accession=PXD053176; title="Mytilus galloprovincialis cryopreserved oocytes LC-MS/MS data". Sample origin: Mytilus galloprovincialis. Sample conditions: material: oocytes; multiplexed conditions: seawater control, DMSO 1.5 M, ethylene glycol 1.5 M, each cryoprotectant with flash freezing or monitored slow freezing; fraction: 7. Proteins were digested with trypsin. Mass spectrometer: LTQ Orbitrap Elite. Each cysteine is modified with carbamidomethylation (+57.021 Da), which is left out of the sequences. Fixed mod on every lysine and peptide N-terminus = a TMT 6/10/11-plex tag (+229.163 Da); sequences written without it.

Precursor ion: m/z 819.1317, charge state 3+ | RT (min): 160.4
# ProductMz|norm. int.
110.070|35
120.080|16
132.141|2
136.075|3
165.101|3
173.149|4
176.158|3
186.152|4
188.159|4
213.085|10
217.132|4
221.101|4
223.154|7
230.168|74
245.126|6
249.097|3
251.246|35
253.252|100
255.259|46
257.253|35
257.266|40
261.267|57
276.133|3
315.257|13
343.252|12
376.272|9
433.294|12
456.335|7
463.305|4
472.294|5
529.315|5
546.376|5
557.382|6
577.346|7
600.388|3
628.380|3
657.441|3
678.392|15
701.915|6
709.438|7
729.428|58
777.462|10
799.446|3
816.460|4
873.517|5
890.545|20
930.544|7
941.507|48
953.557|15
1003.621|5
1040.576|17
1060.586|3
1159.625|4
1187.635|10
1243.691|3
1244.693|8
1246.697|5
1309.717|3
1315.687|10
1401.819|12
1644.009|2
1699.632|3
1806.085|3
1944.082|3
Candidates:
1. LLTGDPDVFQHILVTNSK [0.99]
Chemical formula: C106[13C]8H185N25[15N]2O32
Theoretical neutral mass: 2454.3888 Da
Explained intensity: 44%
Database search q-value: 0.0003
Protein: Cytochrome P450 (MGAL_10B014546, A0A8B6EXS0)
Position in protein: 86-103
Organism: Mytilus galloprovincialis
Observed mass: 2454.373 Da
Residues the ladder does not order: G4-D5, P6-D7
Fragment assignments: 230.17 -> cleaved tag, 729.43 -> b5, 941.51 -> b7, 110.07 -> immonium H, 890.55 -> y6, 1040.58 -> b8, 120.08 -> immonium F, 678.39 -> y4, 315.26 -> a1, 343.25 -> b1, 777.46 -> y5, 1315.69 -> b10, 1187.64 -> b9, 376.27 -> y1, 577.35 -> y3, 223.15 -> y2-H2O^2, 456.34 -> b2, 557.38 -> b3, 1003.62 -> y7, 873.52 -> y6-NH3, 463.31 -> y2
Likely co-fragmented peptide: IEGVTSLKDVPFYLGK (3+, m/z 818.49): 433.29 -> y2, 472.29 -> b2, 529.32 -> b3, 546.38 -> y3, 628.38 -> b4, 709.44 -> y4, 816.46 -> b6, 953.56 -> y6, 1401.82 -> b9